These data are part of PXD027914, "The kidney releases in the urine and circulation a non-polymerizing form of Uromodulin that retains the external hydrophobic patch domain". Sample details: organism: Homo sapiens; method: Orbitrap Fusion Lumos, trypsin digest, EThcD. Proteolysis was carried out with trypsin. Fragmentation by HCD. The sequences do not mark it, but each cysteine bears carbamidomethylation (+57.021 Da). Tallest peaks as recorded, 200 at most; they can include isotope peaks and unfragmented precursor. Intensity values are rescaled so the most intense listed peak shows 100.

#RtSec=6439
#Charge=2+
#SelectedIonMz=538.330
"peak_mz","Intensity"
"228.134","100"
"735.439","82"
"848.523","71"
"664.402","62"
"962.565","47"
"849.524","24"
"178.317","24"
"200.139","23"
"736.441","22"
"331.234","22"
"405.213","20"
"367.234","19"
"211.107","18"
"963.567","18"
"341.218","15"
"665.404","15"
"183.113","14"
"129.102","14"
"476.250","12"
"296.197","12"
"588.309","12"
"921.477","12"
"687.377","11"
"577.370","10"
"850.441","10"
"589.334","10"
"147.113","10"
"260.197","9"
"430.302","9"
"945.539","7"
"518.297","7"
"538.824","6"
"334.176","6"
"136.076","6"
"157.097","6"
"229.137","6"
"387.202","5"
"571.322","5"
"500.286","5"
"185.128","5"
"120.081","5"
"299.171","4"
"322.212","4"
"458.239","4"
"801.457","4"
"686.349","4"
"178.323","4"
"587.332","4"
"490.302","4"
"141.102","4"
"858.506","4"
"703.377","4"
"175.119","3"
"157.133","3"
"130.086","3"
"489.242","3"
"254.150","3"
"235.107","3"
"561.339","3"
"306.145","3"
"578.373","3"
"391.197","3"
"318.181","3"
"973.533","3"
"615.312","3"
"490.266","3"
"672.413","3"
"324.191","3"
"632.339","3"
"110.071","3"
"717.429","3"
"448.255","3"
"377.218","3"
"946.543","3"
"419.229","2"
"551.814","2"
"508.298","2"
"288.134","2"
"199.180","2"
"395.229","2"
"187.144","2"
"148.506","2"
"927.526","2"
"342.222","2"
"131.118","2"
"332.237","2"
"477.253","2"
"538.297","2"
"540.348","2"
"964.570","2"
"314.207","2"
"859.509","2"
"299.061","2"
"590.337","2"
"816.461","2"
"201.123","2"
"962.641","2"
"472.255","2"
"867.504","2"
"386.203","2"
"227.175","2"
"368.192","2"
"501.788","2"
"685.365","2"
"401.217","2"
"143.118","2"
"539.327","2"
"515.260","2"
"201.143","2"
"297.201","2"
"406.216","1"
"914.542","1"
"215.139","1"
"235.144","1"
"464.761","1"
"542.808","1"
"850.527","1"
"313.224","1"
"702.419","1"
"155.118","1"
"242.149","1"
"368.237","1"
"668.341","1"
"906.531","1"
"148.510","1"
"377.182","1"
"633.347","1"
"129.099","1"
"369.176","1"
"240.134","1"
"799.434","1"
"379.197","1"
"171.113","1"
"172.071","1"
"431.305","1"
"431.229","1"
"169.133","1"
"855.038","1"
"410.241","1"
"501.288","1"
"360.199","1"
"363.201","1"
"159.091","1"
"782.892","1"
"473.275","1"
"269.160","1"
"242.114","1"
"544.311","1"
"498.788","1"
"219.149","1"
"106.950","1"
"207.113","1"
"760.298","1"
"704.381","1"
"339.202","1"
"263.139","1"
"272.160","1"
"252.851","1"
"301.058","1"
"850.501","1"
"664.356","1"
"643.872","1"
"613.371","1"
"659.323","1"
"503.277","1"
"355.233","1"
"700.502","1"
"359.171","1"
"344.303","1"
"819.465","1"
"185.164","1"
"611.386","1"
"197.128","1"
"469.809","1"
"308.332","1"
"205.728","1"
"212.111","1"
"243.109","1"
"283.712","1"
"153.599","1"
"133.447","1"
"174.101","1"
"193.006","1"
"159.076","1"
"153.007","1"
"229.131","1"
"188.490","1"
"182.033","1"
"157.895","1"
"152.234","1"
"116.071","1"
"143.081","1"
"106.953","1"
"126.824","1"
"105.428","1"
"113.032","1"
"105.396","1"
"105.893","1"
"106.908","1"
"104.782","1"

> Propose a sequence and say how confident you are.
1) INLASFVAIK: 99%

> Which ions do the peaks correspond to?
* 120.081 = F immonium
* 129.102 = y1-H2O
* 130.086 = y1-NH3
* 143.118 = int VA-CO
* 147.113 = y1
* 157.133 = int LA-CO
* 159.076 = int AS
* 171.113 = int VA
* 185.128 = int LA
* 200.139 = a2
* 201.143 = a2 13C
* 207.113 = int SF-CO
* 211.107 = b2-NH3
* 212.111 = b2-NH3 13C
* 228.134 = b2
* 229.137 = b2 13C
* 235.107 = int SF
* 254.150 = int LAS-H2O
* 260.197 = y2
* 272.160 = int LAS
* 288.134 = int ASF-H2O
* 299.171 = int NLA
* 306.145 = int ASF
* 313.224 = a3
* 314.207 = y3-NH3
* 318.181 = int FVA
* 324.191 = b3-NH3
* 331.234 = y3
* 332.237 = y3 13C
* 334.176 = int SFV
* 341.218 = b3
* 342.222 = b3 13C
* 386.203 = int NLAS
* 395.229 = b4-NH3
* 405.213 = int ASFV
* 406.216 = int ASFV 13C
* 419.229 = int LASF
* 430.302 = y4
* 431.305 = y4 13C
* 473.275 = y9-NH3++
* 577.370 = y5
* 578.373 = y5 13C
* 664.402 = y6
* 665.404 = y6 13C
* 717.429 = y7-H2O
* 735.439 = y7
* 736.441 = y7 13C
* 799.434 = b8-NH3
* 816.461 = b8
* 848.523 = y8
* 849.524 = y8 13C
* 850.527 = y8 13C2
* 945.539 = y9-NH3
* 946.543 = y9-NH3 13C
* 962.565 = y9
* 963.567 = y9 13C
* 964.570 = y9 13C2

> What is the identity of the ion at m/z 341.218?
The identity of the m/z 341.218 peak is b3: the first 3 residues (INL), charge 1+.

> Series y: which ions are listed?
y1, y2, y3, y4, y5, y6, y7, y8 and y9.

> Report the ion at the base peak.
That peak, m/z 228.134, is b2: the first 2 residues (IN), charge 1+.

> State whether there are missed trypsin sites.
None present.